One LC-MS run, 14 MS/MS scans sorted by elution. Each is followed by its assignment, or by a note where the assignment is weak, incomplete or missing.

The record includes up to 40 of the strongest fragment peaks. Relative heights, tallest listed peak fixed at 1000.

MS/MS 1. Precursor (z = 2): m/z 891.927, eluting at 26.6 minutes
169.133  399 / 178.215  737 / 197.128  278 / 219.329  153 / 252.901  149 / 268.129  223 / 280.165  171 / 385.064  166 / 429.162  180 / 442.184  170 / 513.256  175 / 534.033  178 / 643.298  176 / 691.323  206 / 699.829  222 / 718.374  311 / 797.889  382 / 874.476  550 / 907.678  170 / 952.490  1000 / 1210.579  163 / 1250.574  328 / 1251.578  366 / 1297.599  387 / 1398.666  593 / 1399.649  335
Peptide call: STPVTSEEPHTNIQDK
Chance of being right: 90%
Lower-ranked matches: n/a
Assigned peaks: 169.133 -> internal PV-CO, 197.128 -> internal PV, 268.129 -> b3-H2O, 643.298 -> internal PVTSEE, 691.323 -> y12-NH3++, 699.829 -> y12++, 718.374 -> y6, 797.889 -> y14++, 952.490 -> y8, 1210.579 -> y10, 1297.599 -> y11, 1398.666 -> y12

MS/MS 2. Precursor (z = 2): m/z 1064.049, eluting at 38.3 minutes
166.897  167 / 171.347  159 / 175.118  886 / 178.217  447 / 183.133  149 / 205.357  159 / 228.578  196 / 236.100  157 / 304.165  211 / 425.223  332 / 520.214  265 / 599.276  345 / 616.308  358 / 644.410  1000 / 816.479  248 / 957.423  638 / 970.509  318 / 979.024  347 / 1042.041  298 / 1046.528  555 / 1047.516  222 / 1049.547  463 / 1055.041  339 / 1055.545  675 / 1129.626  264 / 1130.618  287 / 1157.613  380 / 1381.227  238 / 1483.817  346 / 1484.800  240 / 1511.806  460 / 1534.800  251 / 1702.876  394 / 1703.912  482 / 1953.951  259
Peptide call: GNPRPAPSPSPVPGTVPGASER
Chance of being right: 90%
Lower-ranked matches: n/a
Assigned peaks: 175.118 -> y1, 304.165 -> y2, 425.223 -> b4, 599.276 -> y6-NH3, 616.308 -> y6, 970.509 -> y10, 1055.041 -> parent-H2O++, 1055.545 -> parent-NH3++, 1157.613 -> b12, 1483.817 -> a16, 1511.806 -> b16, 1534.800 -> y16, 1702.876 -> y18

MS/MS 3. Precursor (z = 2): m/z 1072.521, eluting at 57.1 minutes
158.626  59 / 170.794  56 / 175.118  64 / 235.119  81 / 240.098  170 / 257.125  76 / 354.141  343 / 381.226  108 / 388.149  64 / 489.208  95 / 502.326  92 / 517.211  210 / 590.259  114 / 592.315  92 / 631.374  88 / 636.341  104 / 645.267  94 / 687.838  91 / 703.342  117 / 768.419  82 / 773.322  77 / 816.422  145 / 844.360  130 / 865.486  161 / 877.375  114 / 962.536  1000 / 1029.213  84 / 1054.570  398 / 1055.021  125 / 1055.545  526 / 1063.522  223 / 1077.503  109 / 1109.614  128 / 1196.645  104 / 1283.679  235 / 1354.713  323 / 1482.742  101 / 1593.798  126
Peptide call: QQNYQQASSFPPHEELLK
Chance of being right: 99%
Lower-ranked matches: n/a
Assigned peaks: 235.119 -> internal PH, 240.098 -> b2-NH3, 257.125 -> b2, 354.141 -> b3-NH3, 502.326 -> y4, 517.211 -> b4-NH3, 590.259 -> internal PPHEE, 631.374 -> y5, 645.267 -> b5-NH3, 768.419 -> y6, 773.322 -> b6-NH3, 844.360 -> b7-NH3, 865.486 -> y7, 877.375 -> b15-H2O++, 962.536 -> y8, 1063.522 -> parent-H2O++, 1109.614 -> y9, 1196.645 -> y10, 1283.679 -> y11, 1354.713 -> y12, 1482.742 -> y13, 1593.798 -> y14-NH3

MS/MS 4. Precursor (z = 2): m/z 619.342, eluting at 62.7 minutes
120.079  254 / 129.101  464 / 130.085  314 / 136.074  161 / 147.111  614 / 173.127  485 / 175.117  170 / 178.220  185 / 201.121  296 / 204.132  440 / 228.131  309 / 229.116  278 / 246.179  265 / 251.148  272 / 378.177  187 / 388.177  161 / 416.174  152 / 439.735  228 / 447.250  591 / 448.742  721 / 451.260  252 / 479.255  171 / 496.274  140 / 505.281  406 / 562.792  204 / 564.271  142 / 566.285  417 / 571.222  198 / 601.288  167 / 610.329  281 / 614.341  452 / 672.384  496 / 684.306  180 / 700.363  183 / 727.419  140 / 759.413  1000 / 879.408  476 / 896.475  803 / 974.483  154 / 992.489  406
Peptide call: DLSSFVTKNVK
Chance of being right: 90%
Lower-ranked matches: n/a
Assigned peaks: 120.079 -> imm F, 129.101 -> y1-H2O, 130.085 -> y1-NH3, 147.111 -> y1, 201.121 -> a2, 229.116 -> b2, 246.179 -> y2, 496.274 -> y9-H2O++, 505.281 -> y9++, 610.329 -> parent-H2O++, 974.483 -> b9-H2O, 992.489 -> b9

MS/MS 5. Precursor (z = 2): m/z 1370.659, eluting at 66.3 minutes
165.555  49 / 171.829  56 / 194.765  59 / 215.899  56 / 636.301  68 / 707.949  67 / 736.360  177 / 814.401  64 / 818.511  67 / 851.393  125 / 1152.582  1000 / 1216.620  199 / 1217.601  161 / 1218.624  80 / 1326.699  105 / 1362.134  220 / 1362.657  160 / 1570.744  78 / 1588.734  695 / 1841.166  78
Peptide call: RIPVSQPGMADPHQLFDDTSSAQSR
Chance of being right: 60%
Lower-ranked matches: n/a
Assigned peaks: 736.360 -> y7, 851.393 -> y8, 1152.582 -> b11, 1362.134 -> parent-NH3++, 1570.744 -> y14-H2O, 1588.734 -> y14

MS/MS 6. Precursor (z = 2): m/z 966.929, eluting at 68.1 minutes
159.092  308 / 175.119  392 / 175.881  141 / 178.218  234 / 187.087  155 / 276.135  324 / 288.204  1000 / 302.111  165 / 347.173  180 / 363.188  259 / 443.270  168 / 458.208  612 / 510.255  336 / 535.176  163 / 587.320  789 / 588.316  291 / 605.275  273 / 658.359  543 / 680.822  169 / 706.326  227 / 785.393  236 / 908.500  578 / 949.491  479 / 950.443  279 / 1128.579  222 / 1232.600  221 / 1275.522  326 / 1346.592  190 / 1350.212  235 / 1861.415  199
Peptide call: EAWEEC[Carbamidomethyl]GYHLAPSDLR
Chance of being right: 90%
Lower-ranked matches: n/a
Assigned peaks: 159.092 -> imm W, 175.119 -> y1, 288.204 -> y2, 587.320 -> y5, 658.359 -> y6, 908.500 -> y8, 1128.579 -> y10, 1275.522 -> b10

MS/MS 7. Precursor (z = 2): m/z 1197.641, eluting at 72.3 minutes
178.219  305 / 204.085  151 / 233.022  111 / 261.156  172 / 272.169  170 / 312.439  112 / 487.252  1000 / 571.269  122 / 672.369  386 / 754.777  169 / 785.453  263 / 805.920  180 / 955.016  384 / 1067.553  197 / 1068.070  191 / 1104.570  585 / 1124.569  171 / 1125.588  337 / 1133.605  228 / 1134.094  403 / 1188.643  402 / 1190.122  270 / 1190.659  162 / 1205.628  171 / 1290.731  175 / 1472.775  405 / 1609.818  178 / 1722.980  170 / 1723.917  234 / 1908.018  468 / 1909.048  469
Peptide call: GITSFLVDRDTPGLHIGKPENK
Chance of being right: 90%
Lower-ranked matches: n/a
Assigned peaks: 261.156 -> y2, 487.252 -> y4, 672.369 -> y6, 785.453 -> y7, 1067.553 -> b20++, 1104.570 -> b10, 1124.569 -> b21++, 1188.643 -> parent-H2O++, 1205.628 -> b11, 1290.731 -> y12, 1472.775 -> b14, 1609.818 -> b15, 1908.018 -> b18

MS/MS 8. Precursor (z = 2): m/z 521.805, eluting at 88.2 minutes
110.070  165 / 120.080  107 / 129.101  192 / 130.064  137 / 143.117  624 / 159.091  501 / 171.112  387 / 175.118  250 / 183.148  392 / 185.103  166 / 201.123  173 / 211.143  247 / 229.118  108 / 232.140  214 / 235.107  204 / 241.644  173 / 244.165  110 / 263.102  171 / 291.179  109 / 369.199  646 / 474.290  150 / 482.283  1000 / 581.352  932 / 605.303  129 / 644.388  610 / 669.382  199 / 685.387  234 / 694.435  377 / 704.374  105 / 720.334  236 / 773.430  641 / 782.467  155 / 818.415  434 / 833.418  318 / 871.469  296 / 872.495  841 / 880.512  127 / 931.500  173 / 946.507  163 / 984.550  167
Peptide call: AVVEGLWLR
Chance of being right: 99%
Lower-ranked matches: n/a
Assigned peaks: 143.117 -> a2, 159.091 -> imm W, 171.112 -> b2, 175.118 -> y1, 644.388 -> y5, 773.430 -> y6, 872.495 -> y7
Probable second peptide in the scan: NSLKELWLVIHGR, 3+, precursor 522.30. Ions: 232.140 -> y2, 369.199 -> y3, 482.283 -> y4, 581.352 -> y5, 685.387 -> b6, 694.435 -> y6, 871.469 -> b7, 880.512 -> y7, 984.550 -> b8

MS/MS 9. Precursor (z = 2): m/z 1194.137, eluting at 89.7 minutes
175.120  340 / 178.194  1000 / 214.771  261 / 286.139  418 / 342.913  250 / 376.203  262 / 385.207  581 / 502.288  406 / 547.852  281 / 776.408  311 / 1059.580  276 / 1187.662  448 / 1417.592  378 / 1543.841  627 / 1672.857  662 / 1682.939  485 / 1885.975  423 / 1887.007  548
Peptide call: TTTVVNVEGDALGAGILHHLNQK
Chance of being right: 90%
Lower-ranked matches: n/a
Assigned peaks: 286.139 -> b3-H2O, 385.207 -> b4-H2O, 502.288 -> b5, 776.408 -> y6, 1187.662 -> y11, 1543.841 -> y15, 1672.857 -> y16, 1885.975 -> b19

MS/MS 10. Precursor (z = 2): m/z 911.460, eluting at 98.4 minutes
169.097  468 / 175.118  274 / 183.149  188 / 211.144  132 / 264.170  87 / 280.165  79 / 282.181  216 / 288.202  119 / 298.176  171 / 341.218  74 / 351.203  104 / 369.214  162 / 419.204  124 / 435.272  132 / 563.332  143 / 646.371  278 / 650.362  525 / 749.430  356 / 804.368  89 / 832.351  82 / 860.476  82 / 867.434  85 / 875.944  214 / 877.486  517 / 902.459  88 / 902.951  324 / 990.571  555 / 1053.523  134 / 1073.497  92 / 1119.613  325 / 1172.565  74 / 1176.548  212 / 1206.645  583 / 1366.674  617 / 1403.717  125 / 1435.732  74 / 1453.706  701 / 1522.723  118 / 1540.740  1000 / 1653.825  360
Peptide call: APLSSC[Carbamidomethyl]SELQVSQFIR
Chance of being right: 99%
Lower-ranked matches: n/a
Assigned peaks: 169.097 -> b2, 175.118 -> y1, 183.149 -> internal PL-CO, 211.144 -> internal PL, 264.170 -> b3-H2O, 280.165 -> internal PLS-H2O, 282.181 -> b3, 288.202 -> y2, 298.176 -> internal PLS, 341.218 -> a4, 351.203 -> b4-H2O, 369.214 -> b4, 435.272 -> y3, 563.332 -> y4, 650.362 -> y5, 749.430 -> y6, 832.351 -> b8, 867.434 -> y15-NH3++, 875.944 -> y15++, 877.486 -> y7, 902.459 -> parent-H2O++, 902.951 -> parent-NH3++, 990.571 -> y8, 1073.497 -> b10, 1119.613 -> y9, 1172.565 -> b11, 1206.645 -> y10, 1366.674 -> y11, 1453.706 -> y12, 1522.723 -> y13-H2O, 1540.740 -> y13, 1653.825 -> y14

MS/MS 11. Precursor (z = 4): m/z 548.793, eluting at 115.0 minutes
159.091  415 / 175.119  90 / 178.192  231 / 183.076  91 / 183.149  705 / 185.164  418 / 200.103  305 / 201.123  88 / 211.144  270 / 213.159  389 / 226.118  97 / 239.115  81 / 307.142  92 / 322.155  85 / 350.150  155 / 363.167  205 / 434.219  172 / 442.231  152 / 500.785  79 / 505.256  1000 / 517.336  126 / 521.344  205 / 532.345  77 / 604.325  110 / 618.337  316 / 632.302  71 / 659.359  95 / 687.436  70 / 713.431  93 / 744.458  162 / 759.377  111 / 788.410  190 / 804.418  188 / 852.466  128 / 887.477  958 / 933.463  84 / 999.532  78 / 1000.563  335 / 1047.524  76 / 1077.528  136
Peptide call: VLVPEHEKDVLEWIAC[Carbamidomethyl]VR
Chance of being right: 90%
Lower-ranked matches: n/a
Assigned peaks: 159.091 -> imm W, 175.119 -> y1, 185.164 -> a2, 213.159 -> b2, 434.219 -> y3, 505.256 -> y4, 618.337 -> y5, 933.463 -> y7

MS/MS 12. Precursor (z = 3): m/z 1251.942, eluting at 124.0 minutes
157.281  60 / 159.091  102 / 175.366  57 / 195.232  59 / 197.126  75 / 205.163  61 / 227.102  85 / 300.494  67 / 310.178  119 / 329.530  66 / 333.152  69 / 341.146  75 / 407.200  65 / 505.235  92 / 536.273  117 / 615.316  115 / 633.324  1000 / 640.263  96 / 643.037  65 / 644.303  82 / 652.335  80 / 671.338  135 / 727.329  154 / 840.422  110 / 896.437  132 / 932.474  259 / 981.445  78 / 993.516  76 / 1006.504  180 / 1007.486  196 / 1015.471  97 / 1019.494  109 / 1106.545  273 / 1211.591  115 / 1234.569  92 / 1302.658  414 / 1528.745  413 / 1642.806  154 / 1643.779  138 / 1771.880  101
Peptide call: DLTGVNAQSEPVASGWELASVNPEPVSSPTTPPEYK
Chance of being right: 90%
Lower-ranked matches: n/a
Assigned peaks: 159.091 -> imm W, 227.102 -> internal EP, 310.178 -> y2, 341.146 -> internal NPE, 536.273 -> y4, 615.316 -> y5-H2O, 633.324 -> y5, 671.338 -> b7, 932.474 -> y8, 1015.471 -> b10, 1106.545 -> y10, 1211.591 -> b12, 1302.658 -> y12, 1528.745 -> y14, 1642.806 -> y15

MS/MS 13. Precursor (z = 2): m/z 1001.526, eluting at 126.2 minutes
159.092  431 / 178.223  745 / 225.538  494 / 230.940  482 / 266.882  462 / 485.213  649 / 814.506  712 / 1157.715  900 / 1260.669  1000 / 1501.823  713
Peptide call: EANSVLQWLESKEEVLK
Chance of being right: 60%
Lower-ranked matches: n/a
Assigned peaks: 159.092 -> imm W, 1260.669 -> y10, 1501.823 -> y12

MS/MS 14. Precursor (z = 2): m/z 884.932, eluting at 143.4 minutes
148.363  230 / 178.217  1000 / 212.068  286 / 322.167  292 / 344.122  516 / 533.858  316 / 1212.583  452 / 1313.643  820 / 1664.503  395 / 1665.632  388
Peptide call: SPDRTPAWATESTPPR
Chance of being right: 60%
Lower-ranked matches: n/a
Assigned peaks: 1212.583 -> b11, 1313.643 -> y12

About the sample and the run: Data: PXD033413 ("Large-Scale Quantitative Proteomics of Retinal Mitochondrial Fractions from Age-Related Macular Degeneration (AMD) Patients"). Organism of origin: Homo sapiens. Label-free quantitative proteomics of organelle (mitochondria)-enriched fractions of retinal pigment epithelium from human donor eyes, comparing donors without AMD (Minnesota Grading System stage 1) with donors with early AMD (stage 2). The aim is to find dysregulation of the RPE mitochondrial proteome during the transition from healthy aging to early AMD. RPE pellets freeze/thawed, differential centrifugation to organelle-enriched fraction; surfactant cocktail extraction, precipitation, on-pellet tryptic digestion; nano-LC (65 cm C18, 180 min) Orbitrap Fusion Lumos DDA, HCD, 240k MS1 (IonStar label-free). Sample conditions: material: retinal pigment epithelium, organelle-enriched fraction; clinical group: early AMD (Minnesota Grading System stage 2). Proteolysis: trypsin. These spectra were measured on Orbitrap Fusion Lumos.